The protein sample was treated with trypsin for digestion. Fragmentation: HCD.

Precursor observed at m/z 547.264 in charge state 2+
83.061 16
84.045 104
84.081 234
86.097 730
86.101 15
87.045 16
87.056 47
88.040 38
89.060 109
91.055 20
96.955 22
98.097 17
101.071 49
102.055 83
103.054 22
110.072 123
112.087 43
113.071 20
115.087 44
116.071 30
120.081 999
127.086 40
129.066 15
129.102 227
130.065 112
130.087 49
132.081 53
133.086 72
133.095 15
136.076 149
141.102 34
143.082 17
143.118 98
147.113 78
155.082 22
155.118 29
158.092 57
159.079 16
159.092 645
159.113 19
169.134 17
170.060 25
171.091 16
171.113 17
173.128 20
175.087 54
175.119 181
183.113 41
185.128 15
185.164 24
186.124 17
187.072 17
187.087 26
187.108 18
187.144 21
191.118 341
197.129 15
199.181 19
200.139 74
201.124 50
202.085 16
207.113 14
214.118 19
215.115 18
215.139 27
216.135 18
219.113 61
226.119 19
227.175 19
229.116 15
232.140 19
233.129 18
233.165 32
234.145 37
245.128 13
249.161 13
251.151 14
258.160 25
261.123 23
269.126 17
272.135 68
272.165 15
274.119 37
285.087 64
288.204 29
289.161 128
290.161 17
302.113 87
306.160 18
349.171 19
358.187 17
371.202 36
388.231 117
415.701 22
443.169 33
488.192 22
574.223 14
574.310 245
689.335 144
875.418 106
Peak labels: 175.119: y1 +R; 232.140: y2 +G; 289.161: y3 +G; 388.231: y4 +V; 574.310: y5 +W; 689.335: y6 +D; 875.418: y7 +W; 219.113: b2 +AF; 158.092: y1-NH3; 215.115: y2-NH3; 272.135: y3-NH3; 371.202: y4-NH3; 191.118: a2; 214.118: internal-VGG; 274.119: internal-WD-CO; 302.113: internal-WD; 488.192: internal-WDW; 88.040: imm D; 112.087: imm R-NH3; 120.081: imm F; 159.092: imm W
Putative IDs:
* AFWDWVGGR [high]
PTMs: none | Chemical formula: C53H68N14O12 | Backbone bonds with an ion: 7 of 8 | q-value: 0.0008 | Neutral mass: 1092.513 Da